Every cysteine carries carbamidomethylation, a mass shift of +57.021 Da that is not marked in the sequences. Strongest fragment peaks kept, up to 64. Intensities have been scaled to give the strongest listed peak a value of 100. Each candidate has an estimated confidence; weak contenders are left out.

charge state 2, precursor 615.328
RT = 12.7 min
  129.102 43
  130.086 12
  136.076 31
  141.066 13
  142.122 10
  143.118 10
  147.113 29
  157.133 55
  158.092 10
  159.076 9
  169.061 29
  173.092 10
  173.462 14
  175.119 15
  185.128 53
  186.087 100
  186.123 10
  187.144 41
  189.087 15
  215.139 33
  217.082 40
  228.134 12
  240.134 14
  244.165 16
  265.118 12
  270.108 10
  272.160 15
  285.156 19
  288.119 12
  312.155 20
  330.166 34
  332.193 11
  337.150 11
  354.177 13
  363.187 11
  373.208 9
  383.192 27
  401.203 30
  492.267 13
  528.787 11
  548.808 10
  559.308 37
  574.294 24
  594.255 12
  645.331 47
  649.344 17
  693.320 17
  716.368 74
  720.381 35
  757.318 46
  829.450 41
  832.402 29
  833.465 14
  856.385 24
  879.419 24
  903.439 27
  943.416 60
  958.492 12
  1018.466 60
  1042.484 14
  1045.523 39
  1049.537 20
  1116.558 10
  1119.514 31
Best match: LASELAANQNAK
Conf.: 99%
Alternative assignments: n/a
Molecular formula: C51H88N16O19; Theoretical neutral mass: 1228.6412 Da; Intensity explained: 39%; Cleavages seen: 9 of 11; Measured neutral mass: 1228.641 Da
Explained peaks:
  129.102 43 "y1-H2O+"
  130.086 12 "y1-NH3+"
  136.076 31 "none"
  141.066 13 "none"
  142.122 10 "none"
  143.118 10 "none"
  147.113 29 "y1+"
  157.133 55 "a2+"
  158.092 10 "none"
  159.076 9 "none"
  169.061 29 "none"
  173.092 10 "none"
  173.462 14 "none"
  175.119 15 "none"
  185.128 53 "b2+"
  186.087 100 "none"
  186.123 10 "none"
  187.144 41 "none"
  189.087 15 "none"
  215.139 33 "none"
  217.082 40 "none"
  228.134 12 "none"
  240.134 14 "none"
  244.165 16 "a3+"
  265.118 12 "none"
  270.108 10 "int. ASE-H2O"
  272.160 15 "b3+"
  285.156 19 "none"
  288.119 12 "int. ASE"
  312.155 20 "int. SEL-H2O"
  330.166 34 "int. SEL"
  332.193 11 "y3+"
  337.150 11 "none"
  354.177 13 "none"
  363.187 11 "none"
  373.208 9 "a4+"
  383.192 27 "b4-H2O+"
  401.203 30 "b4+"
  492.267 13 "none"
  528.787 11 "none"
  548.808 10 "none"
  559.308 37 "none"
  574.294 24 "y5+"
  594.255 12 "none"
  645.331 47 "y6+"
  649.344 17 "none"
  693.320 17 "none"
  716.368 74 "y7+"
  720.381 35 "none"
  757.318 46 "none"
  829.450 41 "y8+"
  832.402 29 "none"
  833.465 14 "none"
  856.385 24 "none"
  879.419 24 "none"
  903.439 27 "none"
  943.416 60 "none"
  958.492 12 "y9+"
  1018.466 60 "none"
  1042.484 14 "none"
  1045.523 39 "y10+"
  1049.537 20 "none"
  1116.558 10 "y11+"
  1119.514 31 "none"
Another precursor seems to contribute: ANVSVYNM[Oxidation]EGK, 2+, precursor 614.29. Ions: b2+ 186.09, b3+ 285.16, y5+ 594.26, y6+ 757.32, y7+ 856.39, y8+ 943.42, y9+ 1042.48

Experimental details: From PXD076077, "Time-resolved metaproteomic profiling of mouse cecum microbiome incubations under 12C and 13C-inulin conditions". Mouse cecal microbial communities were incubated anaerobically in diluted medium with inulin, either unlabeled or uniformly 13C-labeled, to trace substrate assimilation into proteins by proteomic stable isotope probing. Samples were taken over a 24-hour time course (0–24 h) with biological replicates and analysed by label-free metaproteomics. Digestion was done with trypsin. Acquisition details: instrument Orbitrap Fusion, fragmentation HCD.